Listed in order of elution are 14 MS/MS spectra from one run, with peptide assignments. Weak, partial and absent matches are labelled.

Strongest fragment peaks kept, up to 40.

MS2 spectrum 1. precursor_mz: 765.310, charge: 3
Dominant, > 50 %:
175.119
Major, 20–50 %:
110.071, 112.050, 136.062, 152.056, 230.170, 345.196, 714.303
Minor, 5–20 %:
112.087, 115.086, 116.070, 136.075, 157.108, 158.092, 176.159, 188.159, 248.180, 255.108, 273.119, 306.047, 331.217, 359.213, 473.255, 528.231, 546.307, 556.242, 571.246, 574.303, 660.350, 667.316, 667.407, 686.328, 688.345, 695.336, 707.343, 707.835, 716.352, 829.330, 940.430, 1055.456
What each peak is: 175.119 [y(1)] | 714.303 [y(6)] | 829.330 [y(7)] | 359.213 [b(1)] | 473.255 [b(2)] | 574.303 [b(3)] | 688.345 [b(4)] | 940.430 [b(6)] | 1055.456 [b(7)] | 528.231 [b(7) 2+] | 157.108 [y(1)-H2O] | 158.092 [y(1)-NH3] | 273.119 [y(2)-NH3] | 571.246 [y(10)-H3PO4 2+] | 331.217 [a(1)] | 546.307 [a(3)] | 660.350 [a(4)] | 110.071 [immonium H] | 112.087 [immonium R-NH3] | 136.075 [immonium Y] | 230.170 [tag ion]
Proposed sequence: (+229.16)-ENTNHDDS(+79.97)SRDSYSSDR, probability 0.60 / (+229.16)-ENTNHDDSS(+79.97)RDSYSSDR, probability 0.40
Species: Homo sapiens

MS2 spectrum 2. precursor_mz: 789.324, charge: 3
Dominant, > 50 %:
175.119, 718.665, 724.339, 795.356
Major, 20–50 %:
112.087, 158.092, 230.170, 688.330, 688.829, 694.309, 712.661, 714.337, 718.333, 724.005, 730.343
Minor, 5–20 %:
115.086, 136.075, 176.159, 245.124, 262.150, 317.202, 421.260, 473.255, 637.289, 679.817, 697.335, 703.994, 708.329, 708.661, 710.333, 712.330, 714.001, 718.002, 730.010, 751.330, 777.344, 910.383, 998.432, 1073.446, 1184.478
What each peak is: 175.119 [y(1)] | 262.150 [y(2)] | 637.289 [y(7)] | 694.309 [y(8)] | 795.356 [y(9)] | 910.383 [y(10)] | 1073.446 [y(11)] | 317.202 [b(1)] | 158.092 [y(1)-NH3] | 245.124 [y(2)-NH3] | 777.344 [y(9)-H2O] | 1184.478 [y(12)-H2O] | 473.255 [b(3)-H3PO4] | 112.087 [immonium R-NH3] | 136.075 [immonium Y] | 230.170 [tag ion]
Proposed sequence: (+229.16)-SSS(+79.97)RGGS(+79.97)REYDTGGGSSSSR, probability 0.45 / (+229.16)-SS(+79.97)SRGGS(+79.97)REYDTGGGSSSSR, probability 0.20 / (+229.16)-SS(+79.97)S(+79.97)RGGSREYDTGGGSSSSR, probability 0.10

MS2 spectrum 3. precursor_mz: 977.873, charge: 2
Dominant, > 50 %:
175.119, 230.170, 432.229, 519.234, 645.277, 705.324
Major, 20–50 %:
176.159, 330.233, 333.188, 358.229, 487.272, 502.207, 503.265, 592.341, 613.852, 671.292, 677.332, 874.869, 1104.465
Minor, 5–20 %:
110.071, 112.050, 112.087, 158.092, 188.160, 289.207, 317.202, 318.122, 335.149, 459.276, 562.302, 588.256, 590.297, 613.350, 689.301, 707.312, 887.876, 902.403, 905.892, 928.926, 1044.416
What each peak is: 175.119 [y(1)] | 335.149 [y(2)] | 519.234 [y(4)] | 317.202 [b(1)] | 432.229 [b(2)] | 503.265 [b(3)] | 590.297 [b(4)] | 705.324 [b(5)] | 158.092 [y(1)-NH3] | 318.122 [y(2)-NH3] | 502.207 [y(4)-NH3] | 588.256 [y(5)-H3PO4] | 689.301 [y(6)-H3PO4] | 902.403 [b(7)-CH4SO] | 1104.465 [b(9)-CH4SO] | 289.207 [a(1)] | 562.302 [a(4)] | 677.332 [a(5)] | 112.087 [immonium R-NH3] | 230.170 [tag ion]
Proposed sequence: (+229.16)-SDASDM(+15.99)NSDTS(+79.97)PSC(+57.02)R, probability 0.80 / (+229.16)-SDASDM(+15.99)NS(+79.97)DTSPSC(+57.02)R, probability 0.10
Species: Homo sapiens

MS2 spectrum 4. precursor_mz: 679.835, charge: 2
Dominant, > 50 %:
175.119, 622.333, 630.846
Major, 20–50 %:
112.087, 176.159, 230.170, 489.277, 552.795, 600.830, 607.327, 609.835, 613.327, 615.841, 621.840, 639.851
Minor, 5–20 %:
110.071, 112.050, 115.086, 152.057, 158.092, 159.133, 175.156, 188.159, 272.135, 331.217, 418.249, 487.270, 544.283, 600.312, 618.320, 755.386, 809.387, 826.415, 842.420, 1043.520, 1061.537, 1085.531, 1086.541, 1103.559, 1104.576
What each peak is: 175.119 [y(1)] | 489.277 [y(4)] | 618.320 [y(5)] | 331.217 [b(1)] | 418.249 [b(2)] | 158.092 [y(1)-NH3] | 272.135 [y(2)-NH3] | 600.312 [y(5)-H2O] | 487.270 [b(3)-H3PO4] | 630.846 [parent-H3PO4 2+] | 112.087 [immonium R-NH3] | 230.170 [tag ion]
Proposed sequence: (+229.16)-TSS(+79.97)RESLNR, probability 0.95
Formula: C48[13C]4H93N17[15N]O22P
Species: Homo sapiens
Residues whose order the peaks leave open: S3-R4, S6-N8

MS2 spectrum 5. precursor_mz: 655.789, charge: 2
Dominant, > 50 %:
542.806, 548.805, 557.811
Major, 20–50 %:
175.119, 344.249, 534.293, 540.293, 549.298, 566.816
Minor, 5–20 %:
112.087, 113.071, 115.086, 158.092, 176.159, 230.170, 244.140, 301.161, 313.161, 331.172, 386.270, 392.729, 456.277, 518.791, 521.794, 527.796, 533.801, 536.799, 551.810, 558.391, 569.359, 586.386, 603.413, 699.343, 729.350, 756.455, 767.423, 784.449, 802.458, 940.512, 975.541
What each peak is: 175.119 [y(1)] | 386.270 [b(1)] | 586.386 [b(3)] | 158.092 [y(1)-NH3] | 244.140 [y(2)-H3PO4] | 331.172 [y(3)-H3PO4] | 456.277 [b(2)-NH3] | 569.359 [b(3)-NH3] | 784.449 [b(5)-H3PO4] | 392.729 [b(5)-H3PO4 2+] | 558.391 [a(3)] | 112.087 [immonium R-NH3] | 230.170 [tag ion]
Proposed sequence: (+229.16)-RSIS(+79.97)ESS(+79.97)R, probability 0.80 / (+229.16)-RSISES(+79.97)S(+79.97)R, probability 0.15 / (+229.16)-RSIS(+79.97)ES(+79.97)SR, probability 0.05
Species: Homo sapiens

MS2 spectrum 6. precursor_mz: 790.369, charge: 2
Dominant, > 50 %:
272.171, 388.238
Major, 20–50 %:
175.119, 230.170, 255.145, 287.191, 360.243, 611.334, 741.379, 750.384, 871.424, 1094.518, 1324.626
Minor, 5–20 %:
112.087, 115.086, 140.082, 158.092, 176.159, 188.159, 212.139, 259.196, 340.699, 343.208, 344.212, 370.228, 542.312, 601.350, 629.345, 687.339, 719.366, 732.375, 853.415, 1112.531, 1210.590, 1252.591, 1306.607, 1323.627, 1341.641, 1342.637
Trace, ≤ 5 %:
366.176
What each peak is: 175.119 [y(1)] | 272.171 [y(2)] | 687.339 [y(6)] | 871.424 [y(8)] | 287.191 [b(1)] | 388.238 [b(2)] | 542.312 [b(4)] | 158.092 [y(1)-NH3] | 255.145 [y(2)-NH3] | 853.415 [y(8)-H2O] | 1094.518 [y(11)-H3PO4] | 370.228 [b(2)-H2O] | 611.334 [b(5)-H3PO4] | 1210.590 [b(11)-H3PO4] | 259.196 [a(1)] | 360.243 [a(2)] | 741.379 [parent-H3PO4 2+] | 112.087 [immonium R-NH3] | 230.170 [tag ion]
Proposed sequence: (+229.16)-GTPGS(+79.97)PSGTQEPR, probability 0.90 / (+229.16)-GTPGSPS(+79.97)GTQEPR, probability 0.05
Formula: C59[13C]4H104N18[15N]O26P
Species: Homo sapiens
Residues whose order the peaks leave open: P3-G4, P6-S7, G8-E11

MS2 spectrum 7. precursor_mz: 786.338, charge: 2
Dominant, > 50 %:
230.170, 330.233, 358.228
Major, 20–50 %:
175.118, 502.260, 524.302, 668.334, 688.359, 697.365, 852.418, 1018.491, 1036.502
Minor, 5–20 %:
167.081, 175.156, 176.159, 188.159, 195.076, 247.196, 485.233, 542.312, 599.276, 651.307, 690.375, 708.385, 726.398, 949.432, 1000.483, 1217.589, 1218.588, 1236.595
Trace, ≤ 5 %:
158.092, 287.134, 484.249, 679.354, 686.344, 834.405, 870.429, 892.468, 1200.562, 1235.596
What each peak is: 175.118 [y(1)] | 502.260 [y(4)] | 358.228 [b(1)] | 158.092 [y(1)-NH3] | 287.134 [y(2)-NH3] | 484.249 [y(4)-H2O] | 485.233 [y(4)-NH3] | 668.334 [y(6)-H3PO4] | 852.418 [y(8)-H3PO4] | 524.302 [b(3)-H3PO4] | 708.385 [b(5)-H3PO4] | 330.233 [a(1)] | 230.170 [tag ion]
Proposed sequence: (+229.16)-QPS(+79.97)PSPS(+79.97)PTER, probability 0.65 / (+229.16)-QPSPS(+79.97)PS(+79.97)PTER, probability 0.15 / (+229.16)-QPS(+79.97)PS(+79.97)PSPTER, probability 0.15
Species: Homo sapiens

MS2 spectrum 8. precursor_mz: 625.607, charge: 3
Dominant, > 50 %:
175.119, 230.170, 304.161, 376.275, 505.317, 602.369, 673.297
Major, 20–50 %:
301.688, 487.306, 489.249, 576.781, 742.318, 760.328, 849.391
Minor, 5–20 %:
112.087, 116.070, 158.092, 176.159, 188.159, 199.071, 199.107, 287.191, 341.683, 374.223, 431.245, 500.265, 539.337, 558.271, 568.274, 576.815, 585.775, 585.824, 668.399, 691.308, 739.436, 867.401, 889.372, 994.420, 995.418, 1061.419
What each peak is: 376.275 [y(1)] | 505.317 [y(2)] | 602.369 [y(3)] | 301.688 [y(3) 2+] | 287.191 [b(1)] | 374.223 [b(2)] | 489.249 [b(3)] | 691.308 [b(5)] | 487.306 [y(2)-H2O] | 558.271 [b(4)-H2O] | 673.297 [b(5)-H2O] | 760.328 [b(6)-H3PO4] | 889.372 [b(7)-H3PO4] | 1061.419 [b(9)-H3PO4] | 230.170 [tag ion]
Proposed sequence: (+229.16)-GSDSDS(+79.97)EGDNPEK(+229.16), probability 0.75 / (+229.16)-GSDS(+79.97)DSEGDNPEK(+229.16), probability 0.25
Species: Homo sapiens

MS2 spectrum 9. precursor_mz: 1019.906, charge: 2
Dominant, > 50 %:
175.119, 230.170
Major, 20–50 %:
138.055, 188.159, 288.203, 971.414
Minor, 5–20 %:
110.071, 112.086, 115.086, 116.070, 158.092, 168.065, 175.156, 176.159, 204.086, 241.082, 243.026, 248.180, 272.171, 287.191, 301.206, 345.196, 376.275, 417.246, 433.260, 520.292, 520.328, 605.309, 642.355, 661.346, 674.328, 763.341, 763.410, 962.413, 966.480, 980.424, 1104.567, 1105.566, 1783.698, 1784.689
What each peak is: 175.119 [y(1)] | 288.203 [y(2)] | 417.246 [y(3)] | 763.341 [y(6)] | 287.191 [b(1)] | 605.309 [b(5)] | 158.092 [y(1)-NH3] | 674.328 [b(6)-H3PO4] | 433.260 [a(3)] | 112.086 [immonium R-NH3] | 230.170 [tag ion]
Proposed sequence: (+229.16)-GSSSGS(+79.97)C(+57.02)SQEC(+57.02)GEELR, probability 0.55 / (+229.16)-GSSSGSC(+57.02)S(+79.97)QEC(+57.02)GEELR, probability 0.30
Species: Homo sapiens

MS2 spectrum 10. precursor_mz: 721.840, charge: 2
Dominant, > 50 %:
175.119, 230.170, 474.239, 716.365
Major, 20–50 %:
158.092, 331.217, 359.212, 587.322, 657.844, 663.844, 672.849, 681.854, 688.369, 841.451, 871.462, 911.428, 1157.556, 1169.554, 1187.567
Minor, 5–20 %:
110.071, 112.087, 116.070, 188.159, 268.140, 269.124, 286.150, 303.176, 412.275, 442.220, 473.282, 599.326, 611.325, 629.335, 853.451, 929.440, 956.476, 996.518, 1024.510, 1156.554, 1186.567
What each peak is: 175.119 [y(1)] | 303.176 [y(2)] | 473.282 [y(4)] | 359.212 [b(1)] | 474.239 [b(2)] | 587.322 [b(3)] | 716.365 [b(4)] | 158.092 [y(1)-NH3] | 286.150 [y(2)-NH3] | 629.335 [y(6)-H3PO4] | 871.462 [y(8)-H3PO4] | 929.440 [b(7)-H3PO4] | 331.217 [a(1)] | 688.369 [a(4)] | 672.849 [parent-H3PO4 2+] | 112.087 [immonium R-NH3] | 230.170 [tag ion]
Proposed sequence: (+229.16)-EDLESS(+79.97)GLQR, probability 0.85 / (+229.16)-EDLES(+79.97)SGLQR, probability 0.15
Formula: C53[13C]4H97N15[15N]O25P
Species: Homo sapiens
Residues whose order the peaks leave open: S5-S6, G7-L8

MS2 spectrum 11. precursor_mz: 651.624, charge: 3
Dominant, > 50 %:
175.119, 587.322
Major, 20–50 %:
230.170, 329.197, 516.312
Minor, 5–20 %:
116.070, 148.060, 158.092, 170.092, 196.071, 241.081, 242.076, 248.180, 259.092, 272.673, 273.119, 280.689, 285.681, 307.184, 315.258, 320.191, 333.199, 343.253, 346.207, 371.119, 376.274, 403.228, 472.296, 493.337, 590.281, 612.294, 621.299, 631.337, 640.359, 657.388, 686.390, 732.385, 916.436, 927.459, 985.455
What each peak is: 175.119 [y(1)] | 403.228 [y(3)] | 516.312 [y(4)] | 631.337 [y(5)] | 732.385 [y(6)] | 158.092 [y(1)-NH3] | 273.119 [y(2)-NH3] | 916.436 [y(8)-H3PO4] | 285.681 [b(3)-H3PO4 2+] | 657.388 [b(4)-H3PO4] | 329.197 [b(4)-H3PO4 2+] | 230.170 [tag ion]
Proposed sequence: (+229.16)-RTT(+79.97)SPSS(+79.97)DTDLLDR, probability 0.30 / (+229.16)-RT(+79.97)TSPSS(+79.97)DTDLLDR, probability 0.25 / (+229.16)-RTTS(+79.97)PSS(+79.97)DTDLLDR, probability 0.20 / (+229.16)-RTT(+79.97)SPS(+79.97)SDTDLLDR, probability 0.05
Species: Homo sapiens

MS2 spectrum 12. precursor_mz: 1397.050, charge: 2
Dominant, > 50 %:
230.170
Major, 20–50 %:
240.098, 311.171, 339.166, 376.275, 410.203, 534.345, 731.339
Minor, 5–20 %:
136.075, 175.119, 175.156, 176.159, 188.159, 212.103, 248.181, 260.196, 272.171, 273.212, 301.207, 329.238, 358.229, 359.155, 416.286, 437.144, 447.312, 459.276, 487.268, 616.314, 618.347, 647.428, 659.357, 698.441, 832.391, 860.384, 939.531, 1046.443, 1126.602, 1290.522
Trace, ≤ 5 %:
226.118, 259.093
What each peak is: 376.275 [y(1)] | 447.312 [y(2)] | 534.345 [y(3)] | 647.428 [y(4)] | 939.531 [y(6)] | 301.207 [b(1)] | 358.229 [b(2)] | 487.268 [b(3)] | 616.314 [b(4)] | 731.339 [b(5)] | 860.384 [b(6)] | 1046.443 [b(8)] | 1290.522 [b(10)] | 273.212 [a(1)] | 459.276 [a(3)] | 832.391 [a(6)] | 259.093 [int(EE)] | 136.075 [immonium Y] | 230.170 [tag ion]
Proposed sequence: (+229.16)-AGEEDEGEEDS(+79.97)DS(+79.97)DYEISAK(+229.16), probability 0.95
Formula: C102[13C]8H169N23[15N]2O55P2
Species: Homo sapiens
Residues whose order the peaks leave open: G7-E8, E9-D10, S11-D14, Y15-E16

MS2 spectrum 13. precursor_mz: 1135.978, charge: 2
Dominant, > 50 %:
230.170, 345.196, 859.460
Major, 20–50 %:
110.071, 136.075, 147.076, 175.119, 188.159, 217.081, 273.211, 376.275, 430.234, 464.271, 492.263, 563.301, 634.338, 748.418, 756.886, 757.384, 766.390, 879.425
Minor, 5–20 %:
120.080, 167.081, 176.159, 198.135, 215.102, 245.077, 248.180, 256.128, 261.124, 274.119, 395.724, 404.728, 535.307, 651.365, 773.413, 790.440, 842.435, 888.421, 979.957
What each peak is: 345.196 [b(1)] | 492.263 [b(2)] | 563.301 [b(3)] | 634.338 [b(4)] | 790.440 [b(5)] | 215.102 [y(2)-NH3] | 773.413 [b(5)-NH3] | 859.460 [b(6)-H3PO4] | 464.271 [a(2)] | 535.307 [a(3)] | 256.128 [int(PSA)] | 120.080 [immonium F] | 230.170 [tag ion]
Proposed sequence: (+229.16)-DFAARS(+79.97)PSASITDEDS(+79.97)NV, probability 0.40 / (+229.16)-DFAARS(+79.97)PSASIT(+79.97)DEDSNV, probability 0.20 / (+229.16)-DFAARS(+79.97)PSAS(+79.97)ITDEDSNV, probability 0.15 / (+229.16)-DFAARS(+79.97)PS(+79.97)ASITDEDSNV, probability 0.05
Species: Homo sapiens

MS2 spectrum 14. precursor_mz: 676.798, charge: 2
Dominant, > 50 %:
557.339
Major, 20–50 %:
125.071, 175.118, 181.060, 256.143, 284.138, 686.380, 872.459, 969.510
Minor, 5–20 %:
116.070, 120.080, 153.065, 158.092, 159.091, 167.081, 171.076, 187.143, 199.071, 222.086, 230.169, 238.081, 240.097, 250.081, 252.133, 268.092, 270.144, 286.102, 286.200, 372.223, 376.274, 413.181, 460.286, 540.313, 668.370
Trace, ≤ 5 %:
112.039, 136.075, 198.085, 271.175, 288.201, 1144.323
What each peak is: 175.118 [y(1)] | 288.201 [y(2)] | 460.286 [y(4)] | 557.339 [y(5)] | 686.380 [y(6)] | 872.459 [y(7)] | 969.510 [y(8)] | 158.092 [y(1)-NH3] | 271.175 [y(2)-NH3] | 372.223 [y(3)-NH3] | 540.313 [y(5)-NH3] | 668.370 [y(6)-H2O] | 199.071 [b(2)-H2O] | 286.102 [b(3)-H3PO4] | 252.133 [int(PAT-H2O)] | 256.143 [int(PW-CO)] | 270.144 [int(PAT)] | 284.138 [int(PW)] | 413.181 [int(PWE)] | 159.091 [immonium W]
Proposed sequence: (+42.01)-SSS(+79.97)PWEPATLR, probability 0.50 / (+42.01)-SS(+79.97)SPWEPATLR, probability 0.25 / (+42.01)-S(+79.97)SSPWEPATLR, probability 0.25
Species: Homo sapiens

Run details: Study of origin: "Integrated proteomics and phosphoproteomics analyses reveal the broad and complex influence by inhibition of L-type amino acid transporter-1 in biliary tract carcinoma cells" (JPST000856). The biological material was derived from Homo sapiens. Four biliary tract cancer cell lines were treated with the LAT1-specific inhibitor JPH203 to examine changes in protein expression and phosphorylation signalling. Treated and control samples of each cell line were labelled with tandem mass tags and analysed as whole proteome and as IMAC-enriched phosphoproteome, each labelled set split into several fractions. Sample details: strain: KKU-100; material: biliary tract cancer cells; extract: IMAC phosphopeptide enrichment. enzyme=trypsin. Spectra from Q Exactive.